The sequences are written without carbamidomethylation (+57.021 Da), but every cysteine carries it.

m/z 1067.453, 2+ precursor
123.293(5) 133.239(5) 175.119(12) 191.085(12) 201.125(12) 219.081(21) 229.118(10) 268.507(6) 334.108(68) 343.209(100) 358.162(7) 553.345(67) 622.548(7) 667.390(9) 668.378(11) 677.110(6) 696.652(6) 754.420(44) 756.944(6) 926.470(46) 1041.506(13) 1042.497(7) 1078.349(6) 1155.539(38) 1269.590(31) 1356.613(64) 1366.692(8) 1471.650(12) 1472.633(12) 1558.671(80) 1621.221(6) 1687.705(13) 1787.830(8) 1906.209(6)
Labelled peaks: 175.119 y1, 191.085 a2, 201.125 int DL-CO, 219.081 b2, 229.118 int DL, 334.108 b3, 343.209 y3, 358.162 int DLE, 553.345 y5, 667.390 y6, 754.420 y7, 926.470 y9, 1041.506 y10, 1155.539 y11, 1269.590 y12, 1356.613 y13, 1471.650 y14, 1558.671 y15, 1687.705 y16
Candidates:
* SMDLESDSNNN(+0.98)GDSNPLPAR, almost certain, 99%
Elemental formula: C83H132N26O38S
Share of listed intensity explained: 86%
Observed mass: 2132.891 Da
Order not fixed by the main ion series: S1-M2, G12-D13, P16-L17, P18-A19

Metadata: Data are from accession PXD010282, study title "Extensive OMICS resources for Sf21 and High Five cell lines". The study's record names Spodoptera frugiperda and Trichoplusia ni. Enzymatic digestion was performed using trypsin. Fragment m/z values are singly charged equivalents where a charge could be assigned, and as recorded otherwise.